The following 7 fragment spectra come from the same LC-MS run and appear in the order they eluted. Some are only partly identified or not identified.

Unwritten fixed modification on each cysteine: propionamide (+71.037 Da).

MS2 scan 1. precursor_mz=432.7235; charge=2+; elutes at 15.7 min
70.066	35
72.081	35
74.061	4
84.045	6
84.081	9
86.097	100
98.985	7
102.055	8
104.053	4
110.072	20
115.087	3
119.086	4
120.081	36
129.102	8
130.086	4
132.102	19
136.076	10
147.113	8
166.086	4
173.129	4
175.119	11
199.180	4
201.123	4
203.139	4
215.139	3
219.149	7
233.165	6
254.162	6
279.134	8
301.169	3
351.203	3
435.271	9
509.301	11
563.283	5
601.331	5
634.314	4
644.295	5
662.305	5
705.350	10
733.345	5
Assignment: no confident match

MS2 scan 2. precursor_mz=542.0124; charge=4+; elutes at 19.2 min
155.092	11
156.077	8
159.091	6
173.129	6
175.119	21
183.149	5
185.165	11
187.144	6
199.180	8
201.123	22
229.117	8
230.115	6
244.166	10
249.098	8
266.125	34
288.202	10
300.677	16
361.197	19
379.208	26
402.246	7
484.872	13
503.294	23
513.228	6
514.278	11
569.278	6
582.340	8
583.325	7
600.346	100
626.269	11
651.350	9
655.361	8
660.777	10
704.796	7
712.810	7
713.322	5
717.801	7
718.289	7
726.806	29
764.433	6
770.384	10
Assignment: HQLYIDETVNSNIPTNLR + a calcium ion in place of two protons (+37.947 Da) (site open) - 90%
Ion assignments: 600.346 = y5, 266.125 = b2, 726.806 = b12^2, 379.208 = b3, 503.294 = y4, 201.123 = int TV, 175.119 = y1, 361.197 = b3-H2O, 300.677 = y5^2, 626.269 = b10^2, 288.202 = y2, 770.384 = b6, 660.777 = b11-H2O^2, 229.117 = int ID, 655.361 = b5, 582.340 = y5-H2O, 249.098 = b2-NH3, 718.289 = b12-NH3^2, 583.325 = y5-NH3, 717.801 = b12-H2O^2, 402.246 = y3, 173.129 = int TV-CO

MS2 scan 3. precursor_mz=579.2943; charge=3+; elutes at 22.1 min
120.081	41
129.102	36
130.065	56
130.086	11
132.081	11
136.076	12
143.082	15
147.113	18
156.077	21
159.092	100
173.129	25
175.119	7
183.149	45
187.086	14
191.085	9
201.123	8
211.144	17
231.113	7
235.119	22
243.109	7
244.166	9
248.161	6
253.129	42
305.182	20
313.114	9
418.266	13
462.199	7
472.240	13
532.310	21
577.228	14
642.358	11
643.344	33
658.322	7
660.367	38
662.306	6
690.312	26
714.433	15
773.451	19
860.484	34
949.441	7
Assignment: SMKDDLWSIQNLGTK - 99%
Ion assignments: 159.092 = Imm-W, 660.367 = y6, 129.102 = y1-H2O, 860.484 = y8, 643.344 = y6-NH3, 690.312 = b6, 532.310 = y5, 305.182 = y3, 773.451 = y7, 147.113 = y1, 577.228 = b5, 472.240 = int KDDL, 418.266 = y4, 130.086 = y1-NH3, 642.358 = y6-H2O, 191.085 = a2, 201.123 = y4-NH3^2, 243.109 = int QN, 462.199 = b4, 248.161 = y2

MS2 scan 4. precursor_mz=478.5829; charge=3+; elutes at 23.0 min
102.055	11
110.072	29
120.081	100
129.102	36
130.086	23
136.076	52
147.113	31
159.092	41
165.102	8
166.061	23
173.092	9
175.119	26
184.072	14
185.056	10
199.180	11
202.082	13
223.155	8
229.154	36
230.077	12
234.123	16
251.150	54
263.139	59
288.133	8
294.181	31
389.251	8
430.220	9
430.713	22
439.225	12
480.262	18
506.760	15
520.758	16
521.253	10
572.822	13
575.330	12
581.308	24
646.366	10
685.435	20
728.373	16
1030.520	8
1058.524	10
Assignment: QQHRPFTYLPF - 40%
Ion assignments: 120.081 = Imm-F, 263.139 = y2, 136.076 = Imm-Y, 110.072 = Imm-H, 520.758 = b8-H2O^2, 439.225 = b7-H2O^2, 521.253 = b8-NH3^2, 1058.524 = b8, 1030.520 = a8

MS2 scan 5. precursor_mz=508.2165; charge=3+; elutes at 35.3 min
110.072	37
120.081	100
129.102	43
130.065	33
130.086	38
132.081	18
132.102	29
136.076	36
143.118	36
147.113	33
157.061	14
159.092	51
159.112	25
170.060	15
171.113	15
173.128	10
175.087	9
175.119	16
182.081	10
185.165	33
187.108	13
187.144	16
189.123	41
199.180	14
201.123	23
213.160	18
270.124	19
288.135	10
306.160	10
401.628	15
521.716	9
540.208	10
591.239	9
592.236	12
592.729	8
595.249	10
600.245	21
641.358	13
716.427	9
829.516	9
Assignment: EWFWDLATGTMK and a calcium ion in place of two protons (+37.947 Da), position not fixed by the fragments - 20% / EVSDDEAEEKEDK - 15%
Ion assignments (best match): 120.081 = Imm-F, 159.092 = Imm-W, 129.102 = y1-H2O, 130.086 = y1-NH3, 147.113 = y1, 595.249 = y10-H2O^2, 288.135 = a2, 521.716 = y9-H2O^2

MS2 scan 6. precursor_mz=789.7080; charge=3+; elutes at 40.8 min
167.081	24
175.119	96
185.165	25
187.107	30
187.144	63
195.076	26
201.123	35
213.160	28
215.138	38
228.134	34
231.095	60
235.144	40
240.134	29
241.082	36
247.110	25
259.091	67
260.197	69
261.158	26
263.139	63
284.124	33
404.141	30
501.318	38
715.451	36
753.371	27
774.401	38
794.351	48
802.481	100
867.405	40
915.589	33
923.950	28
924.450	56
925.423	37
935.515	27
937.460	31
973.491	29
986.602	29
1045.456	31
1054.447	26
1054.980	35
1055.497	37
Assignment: EEYVLNDIGVIFYGEVNDIK, carrying a calcium ion in place of two protons (+37.947 Da) at an undetermined site - 40%
Ion assignments: 260.197 = y2, 259.091 = b2, 231.095 = a2, 924.450 = y16^2 M+1, 867.405 = y15^2, 774.401 = y7, 241.082 = b2-H2O, 937.460 = y8, 404.141 = b3-H2O, 973.491 = y17^2, 923.950 = y16^2

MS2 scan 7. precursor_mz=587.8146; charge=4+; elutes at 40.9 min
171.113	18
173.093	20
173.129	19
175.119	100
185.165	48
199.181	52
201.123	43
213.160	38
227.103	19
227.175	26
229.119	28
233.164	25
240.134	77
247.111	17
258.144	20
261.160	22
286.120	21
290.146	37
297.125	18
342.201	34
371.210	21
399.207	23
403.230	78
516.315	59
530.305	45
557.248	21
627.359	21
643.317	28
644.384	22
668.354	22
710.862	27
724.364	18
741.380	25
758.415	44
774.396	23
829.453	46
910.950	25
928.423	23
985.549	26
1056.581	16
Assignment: GTVLLDLQETSLAGVANQLLDR with a sodium ion in place of a proton (+21.982 Da) (unlocalised) - 40%
Ion assignments: 175.119 = y1, 403.230 = y3, 240.134 = b3-H2O, 516.315 = y4, 199.181 = int LL-CO, 185.165 = int VL-CO, 829.453 = y7, 758.415 = y6, 201.123 = int TV, 213.160 = int VL, 290.146 = y2, 342.201 = int LLD, 229.119 = int LD, 227.175 = int LL, 985.549 = y9, 258.144 = b3, 173.129 = int TV-CO, 171.113 = int VA, 1056.581 = y10

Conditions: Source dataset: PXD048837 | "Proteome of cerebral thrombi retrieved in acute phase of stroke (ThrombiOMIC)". The sample originates from Homo sapiens. Sample conditions: material: cerebral thrombus; clinical group: acute ischemic stroke with large vessel occlusion; treatment: mechanical thrombectomy; extract: gel portion 130-40 kDa, in-gel tryptic digest. The digestion used trypsin. Fragmentation: HCD; instrument: Q Exactive.